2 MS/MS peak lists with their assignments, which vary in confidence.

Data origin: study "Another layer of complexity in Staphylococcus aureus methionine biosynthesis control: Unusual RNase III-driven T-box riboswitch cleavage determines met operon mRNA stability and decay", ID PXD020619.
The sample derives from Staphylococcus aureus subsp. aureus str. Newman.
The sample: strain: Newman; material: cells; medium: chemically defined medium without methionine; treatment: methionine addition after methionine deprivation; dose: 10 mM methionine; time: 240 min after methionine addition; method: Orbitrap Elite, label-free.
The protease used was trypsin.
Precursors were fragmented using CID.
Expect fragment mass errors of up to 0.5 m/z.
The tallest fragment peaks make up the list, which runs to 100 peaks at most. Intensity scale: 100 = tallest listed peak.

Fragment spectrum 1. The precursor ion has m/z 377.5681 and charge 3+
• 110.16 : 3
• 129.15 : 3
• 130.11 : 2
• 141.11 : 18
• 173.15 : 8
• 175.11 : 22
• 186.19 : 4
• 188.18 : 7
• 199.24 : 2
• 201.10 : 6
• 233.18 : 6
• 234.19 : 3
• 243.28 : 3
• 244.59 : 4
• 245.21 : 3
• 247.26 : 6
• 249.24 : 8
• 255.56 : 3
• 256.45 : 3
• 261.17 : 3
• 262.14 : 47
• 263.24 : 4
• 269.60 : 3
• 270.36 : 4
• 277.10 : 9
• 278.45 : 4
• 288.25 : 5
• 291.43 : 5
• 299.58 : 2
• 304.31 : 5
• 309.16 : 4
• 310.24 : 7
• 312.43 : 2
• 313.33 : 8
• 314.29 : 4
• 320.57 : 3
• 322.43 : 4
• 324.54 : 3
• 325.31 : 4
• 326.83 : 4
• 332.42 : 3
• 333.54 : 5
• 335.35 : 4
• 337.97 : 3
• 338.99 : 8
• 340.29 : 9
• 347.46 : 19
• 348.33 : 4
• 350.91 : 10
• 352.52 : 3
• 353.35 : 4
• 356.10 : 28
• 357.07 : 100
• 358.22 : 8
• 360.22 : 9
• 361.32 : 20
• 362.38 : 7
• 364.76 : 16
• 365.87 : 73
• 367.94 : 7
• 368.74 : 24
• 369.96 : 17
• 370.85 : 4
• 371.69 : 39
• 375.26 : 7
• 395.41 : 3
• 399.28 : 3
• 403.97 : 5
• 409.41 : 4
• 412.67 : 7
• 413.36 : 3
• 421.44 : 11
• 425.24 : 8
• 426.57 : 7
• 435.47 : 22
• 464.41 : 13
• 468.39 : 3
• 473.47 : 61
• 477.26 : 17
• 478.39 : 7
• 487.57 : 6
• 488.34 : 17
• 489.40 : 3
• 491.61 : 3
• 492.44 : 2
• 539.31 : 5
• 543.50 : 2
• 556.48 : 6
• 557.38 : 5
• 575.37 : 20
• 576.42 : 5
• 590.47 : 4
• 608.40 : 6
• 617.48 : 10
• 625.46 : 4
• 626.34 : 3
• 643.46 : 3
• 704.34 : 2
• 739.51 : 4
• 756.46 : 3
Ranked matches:
#1 (+57.02)-KKIESLLSR (0.70)
#2 K(+57.02)KIESLLSR (0.15)
Localization is not certain.
Protein match: Transcriptional regulator SarA (sarA, A6QES8)
What each peak is, assuming the first: y1 +R (175.11), y2 +S (262.14), y3 +L (375.26), y4 +L (488.34), y5 +S (575.37), y6 +E (704.34), y8^2 +KI (473.47), b5 (643.46), b6 +L (756.46), b7^2 +L (435.47), y8-18^2 (464.41), precursor-18^3 (371.69), y4+i (489.40), y5+i (576.42)

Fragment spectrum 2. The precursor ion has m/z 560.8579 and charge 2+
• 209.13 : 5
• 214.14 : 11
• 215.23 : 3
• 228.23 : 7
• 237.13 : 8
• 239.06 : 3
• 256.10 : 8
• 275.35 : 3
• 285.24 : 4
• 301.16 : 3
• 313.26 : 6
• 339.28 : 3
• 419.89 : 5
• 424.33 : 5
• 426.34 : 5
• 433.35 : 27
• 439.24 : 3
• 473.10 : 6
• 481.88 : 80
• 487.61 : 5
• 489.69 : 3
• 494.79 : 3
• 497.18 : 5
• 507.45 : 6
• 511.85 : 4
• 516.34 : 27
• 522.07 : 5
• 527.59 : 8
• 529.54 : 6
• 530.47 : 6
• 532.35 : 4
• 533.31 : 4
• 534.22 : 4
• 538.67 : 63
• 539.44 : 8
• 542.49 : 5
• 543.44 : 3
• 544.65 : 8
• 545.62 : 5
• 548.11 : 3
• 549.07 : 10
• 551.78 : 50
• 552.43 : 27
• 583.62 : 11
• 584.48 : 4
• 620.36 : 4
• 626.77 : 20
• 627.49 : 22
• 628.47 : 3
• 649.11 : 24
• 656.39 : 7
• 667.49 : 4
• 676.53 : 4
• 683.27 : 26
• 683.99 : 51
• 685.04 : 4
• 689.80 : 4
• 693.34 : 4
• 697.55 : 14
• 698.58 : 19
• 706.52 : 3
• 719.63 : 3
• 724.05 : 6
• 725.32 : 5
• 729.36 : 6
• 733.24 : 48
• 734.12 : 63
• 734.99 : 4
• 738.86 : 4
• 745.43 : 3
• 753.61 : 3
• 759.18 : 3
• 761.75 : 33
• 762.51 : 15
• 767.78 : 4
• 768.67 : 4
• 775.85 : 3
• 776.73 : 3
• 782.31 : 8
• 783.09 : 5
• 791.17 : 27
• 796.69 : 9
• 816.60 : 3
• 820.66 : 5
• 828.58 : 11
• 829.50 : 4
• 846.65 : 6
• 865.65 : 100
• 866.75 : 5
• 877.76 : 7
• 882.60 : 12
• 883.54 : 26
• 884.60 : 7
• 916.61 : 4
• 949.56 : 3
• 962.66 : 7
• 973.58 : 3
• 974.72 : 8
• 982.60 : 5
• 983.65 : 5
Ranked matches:
#1 (+57.02)-TPPAPVLLKK (0.80)
What each peak is: y2 +KK (275.35), y6 (697.55), y8 +PA (865.65), y8^2 (433.35), y9 +P (962.66), y9^2 (481.88), b2 +(+57.02)-TP (256.10), b4 +PA (424.33), b6 +PV (620.36), b7 +L (733.24), b8 +L (846.65), b9 +K (974.72), b8-18 (828.58), a2 (228.23), precursor-18^2 (551.78), b8-18+i (829.50), y8+i (866.75)